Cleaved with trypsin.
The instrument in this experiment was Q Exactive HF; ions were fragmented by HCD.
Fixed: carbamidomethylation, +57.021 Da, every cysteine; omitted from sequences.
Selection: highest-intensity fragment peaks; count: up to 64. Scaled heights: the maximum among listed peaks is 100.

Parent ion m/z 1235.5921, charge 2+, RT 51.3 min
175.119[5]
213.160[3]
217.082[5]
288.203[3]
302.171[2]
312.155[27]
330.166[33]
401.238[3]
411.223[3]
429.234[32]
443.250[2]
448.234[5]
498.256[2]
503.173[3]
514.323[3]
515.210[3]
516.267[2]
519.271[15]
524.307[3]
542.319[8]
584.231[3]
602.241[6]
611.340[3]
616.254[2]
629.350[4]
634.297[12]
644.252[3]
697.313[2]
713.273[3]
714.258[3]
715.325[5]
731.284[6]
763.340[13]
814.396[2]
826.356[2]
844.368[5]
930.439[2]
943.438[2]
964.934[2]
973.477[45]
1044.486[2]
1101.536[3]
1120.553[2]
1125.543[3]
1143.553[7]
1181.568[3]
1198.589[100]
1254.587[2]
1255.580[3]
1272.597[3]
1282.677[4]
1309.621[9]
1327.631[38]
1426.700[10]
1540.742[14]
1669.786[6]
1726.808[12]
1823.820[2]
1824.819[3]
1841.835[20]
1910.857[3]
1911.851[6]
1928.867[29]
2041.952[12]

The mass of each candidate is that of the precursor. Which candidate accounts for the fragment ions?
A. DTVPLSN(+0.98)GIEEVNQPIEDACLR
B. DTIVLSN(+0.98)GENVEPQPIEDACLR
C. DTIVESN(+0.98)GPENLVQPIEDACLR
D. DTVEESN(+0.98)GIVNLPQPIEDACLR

B. b and y ions with a match: 9 for A, 27 for B, 12 for C and 11 for D.

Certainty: very high
Peaks accounted for: 175.119 y1; 213.160 int(IV); 217.082 b2; 288.203 y2; 302.171 a3; 312.155 b3-H2O; 330.166 b3; 401.238 a4; 411.223 b4-H2O; 429.234 b4; 448.234 y3; 514.323 a5; 519.271 y4; 524.307 b5-H2O; 542.319 b5; 611.340 b6-H2O; 629.350 b6; 634.297 y5; 763.340 y6; 930.439 b9; 964.934 y17++; 973.477 y8; 1044.486 b10; 1101.536 y9; 1125.543 b11-H2O; 1143.553 b11; 1181.568 y10-NH3; 1198.589 y10; 1254.587 b12-H2O; 1255.580 b12-NH3; 1272.597 b12; 1309.621 y11-H2O; 1327.631 y11; 1426.700 y12; 1540.742 y13; 1669.786 y14; 1726.808 y15; 1823.820 y16-H2O; 1824.819 y16-NH3; 1841.835 y16; 1910.857 y17-H2O; 1911.851 y17-NH3; 1928.867 y17; 2041.952 y18